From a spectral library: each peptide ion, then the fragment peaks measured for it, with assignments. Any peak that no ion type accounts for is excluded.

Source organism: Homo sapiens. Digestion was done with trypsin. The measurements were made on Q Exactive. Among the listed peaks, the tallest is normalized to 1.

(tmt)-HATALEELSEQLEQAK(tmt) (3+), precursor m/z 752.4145
1094.600/0.15 (b8)
981.520/1.00 (b7)
852.478/0.42 (b6)
817.500/0.14 (y5)
723.434/0.46 (b5)
704.414/0.32 (y4)
610.351/0.60 (b4)
582.359/0.12 (a4)
575.372/0.47 (y3)
558.346/0.13 (y3-NH3)
539.313/0.20 (b3)
447.313/0.45 (y2)
438.267/0.23 (b2)
426.743/0.41 (b6²⁺)
376.275/0.56 (y1)
367.229/0.22 (b1)
305.679/0.22 (b4²⁺)
296.673/0.14 (b4-H2O²⁺)
259.091/0.08 (int(EE))
243.134/0.12 (int(LE))
230.170/0.58 (intact tag)
225.123/0.09 (int(LE-H2O))
217.082/0.13 (int(SE))
215.139/0.10 (int(LE-CO))
189.088/0.07 (int(SE-CO))
110.071/0.11 (immonium H)
102.055/0.15 (immonium E)
101.071/0.13 (immonium Q)
ID confidence: secure

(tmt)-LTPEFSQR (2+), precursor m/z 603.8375
904.497/0.07 (b6)
886.490/0.05 (b6-H2O)
864.420/0.19 (y7)
847.388/0.03 (y7-NH3)
817.464/0.16 (b5)
789.471/0.12 (a5)
763.372/0.34 (y6)
746.346/0.10 (y6-NH3)
670.398/0.52 (b4)
666.323/0.03 (y5)
642.403/0.15 (a4)
589.262/0.03 (int(PEFSQ))
537.278/0.33 (y4)
520.249/0.06 (y4-NH3)
519.268/0.03 (y4-H2O)
475.219/0.03 (int(TPEF))
461.203/0.03 (int(PEFS))
444.302/0.49 (b2)
426.291/0.06 (b2-H2O)
416.306/0.09 (a2)
390.209/0.06 (y3)
373.183/0.08 (y3-NH3)
343.254/0.50 (b1)
328.150/0.05 (int(TPE))
315.259/0.35 (a1)
303.178/0.06 (y2)
286.150/0.10 (y2-NH3)
230.170/1.00 (intact tag)
227.103/0.21 (int(PE))
216.098/0.11 (int(SQ))
199.108/0.08 (int(TP))
175.119/0.63 (y1)
158.092/0.17 (y1-NH3)
120.081/0.44 (immonium F)
112.087/0.11 (immonium R-NH3)
101.071/0.12 (immonium Q)
ID confidence: secure

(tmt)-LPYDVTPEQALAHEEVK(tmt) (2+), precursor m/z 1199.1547
1479.814/0.04 (y11)
1144.612/0.03 (b8)
1054.612/0.04 (y7)
941.530/0.10 (y6)
918.515/0.11 (b6)
870.492/0.17 (y5)
817.468/0.08 (b5)
733.431/0.12 (y4)
718.400/0.34 (b4)
715.423/0.02 (y4-H2O)
610.321/0.03 (int(PEQALA))
604.387/0.09 (y3)
603.375/0.02 (b3)
586.377/0.03 (y3-H2O)
576.268/0.02 (int(PYDVT))
575.380/0.02 (a3)
539.284/0.04 (int(PEQAL))
475.345/0.08 (y2)
475.218/0.03 (int(PYDV))
467.188/0.02 (int(AHEE))
440.308/0.03 (b2)
426.199/0.07 (int(PEQA))
396.152/0.03 (int(HEE))
376.276/0.14 (y1)
376.151/0.21 (int(PYD))
355.162/0.08 (int(PEQ))
343.255/0.40 (b1)
315.260/0.32 (a1)
267.109/0.03 (int(HE))
261.124/0.03 (int(PY))
233.129/0.06 (int(PY-CO))
230.170/1.00 (intact tag)
227.103/0.05 (int(PE))
209.103/0.02 (int(AH))
199.108/0.02 (int(TP))
110.071/0.07 (immonium H)
ID confidence: secure